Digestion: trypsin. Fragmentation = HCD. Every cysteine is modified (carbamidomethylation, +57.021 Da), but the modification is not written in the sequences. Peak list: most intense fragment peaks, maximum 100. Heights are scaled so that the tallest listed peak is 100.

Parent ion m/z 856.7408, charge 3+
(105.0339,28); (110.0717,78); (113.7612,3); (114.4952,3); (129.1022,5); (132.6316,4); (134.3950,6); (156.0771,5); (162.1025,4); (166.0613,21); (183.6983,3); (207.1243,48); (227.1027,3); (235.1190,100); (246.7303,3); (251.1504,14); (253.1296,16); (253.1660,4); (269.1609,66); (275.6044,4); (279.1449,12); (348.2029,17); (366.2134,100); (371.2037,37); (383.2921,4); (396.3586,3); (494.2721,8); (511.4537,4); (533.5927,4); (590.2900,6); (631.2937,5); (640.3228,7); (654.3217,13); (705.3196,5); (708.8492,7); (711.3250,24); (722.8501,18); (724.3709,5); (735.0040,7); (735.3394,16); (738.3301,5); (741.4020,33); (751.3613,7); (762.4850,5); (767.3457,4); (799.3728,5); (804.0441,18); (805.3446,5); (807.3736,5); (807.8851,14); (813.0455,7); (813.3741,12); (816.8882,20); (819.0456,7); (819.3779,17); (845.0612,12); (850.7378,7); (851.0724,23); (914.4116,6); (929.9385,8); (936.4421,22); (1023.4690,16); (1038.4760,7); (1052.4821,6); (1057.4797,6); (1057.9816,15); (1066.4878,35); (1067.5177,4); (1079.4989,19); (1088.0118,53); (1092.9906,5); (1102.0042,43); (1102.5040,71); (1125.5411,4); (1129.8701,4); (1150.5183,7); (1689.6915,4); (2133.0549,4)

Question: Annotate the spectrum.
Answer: imm(H) at 110.0717, int. PH-CO at 207.1243, int. PE at 227.1027, int. PH at 235.1190, y2-H2O+ at 251.1504, b2-NH3+ at 253.1660, y2+ at 269.1609, y3-H2O+ at 348.2029, y3+ at 366.2134, b6++ at 371.2037, y5+ at 494.2721, b10++ at 590.2900, y12++ at 631.2937, b11++ at 654.3217, b12++ at 722.8501, b6-NH3+ at 724.3709, b6+ at 741.4020, b14-H2O++ at 807.8851, b14++ at 816.8882, y22+++ at 819.0456, y22+++ M+1 at 819.3779, precursor-H2O+++ at 850.7378, precursor-NH3+++ at 851.0724, y17++ at 914.4116, b16++ at 929.9385, y9+ at 936.4421, y10+ at 1023.4690, b19-H2O++ at 1057.4797, b19-NH3++ at 1057.9816, b19++ at 1066.4878, b20-H2O++ at 1092.9906, b20++ at 1102.0042, b20++ M+1 at 1102.5040

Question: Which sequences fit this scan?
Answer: IRRAEDSYTSQHTSPESEGAPHL
Certainty: almost certain
Other possibilities: -